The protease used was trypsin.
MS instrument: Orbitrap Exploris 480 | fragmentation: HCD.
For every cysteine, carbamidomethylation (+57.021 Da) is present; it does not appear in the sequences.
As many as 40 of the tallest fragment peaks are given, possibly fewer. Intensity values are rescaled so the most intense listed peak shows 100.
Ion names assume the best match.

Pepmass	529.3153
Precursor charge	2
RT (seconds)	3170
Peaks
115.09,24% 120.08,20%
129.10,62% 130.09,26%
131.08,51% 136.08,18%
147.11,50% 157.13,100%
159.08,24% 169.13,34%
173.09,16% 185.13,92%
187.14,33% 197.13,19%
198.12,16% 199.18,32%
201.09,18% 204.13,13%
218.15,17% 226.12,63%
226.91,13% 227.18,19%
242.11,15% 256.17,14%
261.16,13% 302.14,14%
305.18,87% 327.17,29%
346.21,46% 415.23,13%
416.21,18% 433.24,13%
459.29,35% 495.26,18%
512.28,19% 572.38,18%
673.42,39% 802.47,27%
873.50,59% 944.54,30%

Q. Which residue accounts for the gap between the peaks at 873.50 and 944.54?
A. Measured gap 71.04 versus residue mass 71.04: a match to alanine (A).

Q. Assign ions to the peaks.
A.
147.11 y1 +K
218.15 y2 +A
346.21 y4 +GA
459.29 y5 +L
572.38 y6 +L
673.42 y7 +T
802.47 y8 +Q[+0.9840]
873.50 y9 +A
944.54 y10 +A
185.13 b2 +IA
256.17 b3 +A
129.10 y1-H2O
130.09 y1-NH3
157.13 a2
173.09 internal AQ[+0.9840]-CO
199.18 internal LL-CO
201.09 internal AQ[+0.9840]
227.18 internal LL
302.14 internal AQ[+0.9840]T

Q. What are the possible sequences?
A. IAAQ[+0.9840]TLLGAAK
Estimated confidence: near certain
Alternative assignments: none found

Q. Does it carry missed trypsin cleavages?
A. Missed cleavages: none.

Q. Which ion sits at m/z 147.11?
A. That's y1 at m/z 147.11, in other words the last residue (K), charge 1+.

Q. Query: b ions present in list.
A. b2 and b3.

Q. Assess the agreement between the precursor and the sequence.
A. Taking 529.3162 as the calculated m/z, the error equals -1.8 ppm.